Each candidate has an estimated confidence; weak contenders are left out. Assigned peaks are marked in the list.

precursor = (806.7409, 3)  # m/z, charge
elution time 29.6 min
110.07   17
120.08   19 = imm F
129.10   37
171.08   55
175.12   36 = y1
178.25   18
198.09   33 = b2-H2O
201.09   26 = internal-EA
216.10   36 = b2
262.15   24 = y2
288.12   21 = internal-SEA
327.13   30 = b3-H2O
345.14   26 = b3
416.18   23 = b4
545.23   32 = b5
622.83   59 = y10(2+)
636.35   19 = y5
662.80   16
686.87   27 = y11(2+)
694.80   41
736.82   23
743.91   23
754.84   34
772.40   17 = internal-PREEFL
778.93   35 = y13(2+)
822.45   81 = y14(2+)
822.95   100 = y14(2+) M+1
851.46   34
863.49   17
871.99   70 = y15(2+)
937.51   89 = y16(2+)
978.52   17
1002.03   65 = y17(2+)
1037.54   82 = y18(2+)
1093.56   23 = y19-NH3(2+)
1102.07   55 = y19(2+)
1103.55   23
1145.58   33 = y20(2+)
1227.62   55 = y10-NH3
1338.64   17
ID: (+57.02)-ASEAEMVSAIKPPREEFLNSR (0.80)

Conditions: Organism: Homo sapiens. Conditions of this sample: material: BCL6 immunocomplex gel band; extract: BCL6 immunoprecipitation, in-gel trypsin digest; treatment: bait: BCL6. Enzyme used for proteolysis: trypsin. Precursors were fragmented using HCD; instrument: Orbitrap Fusion Lumos.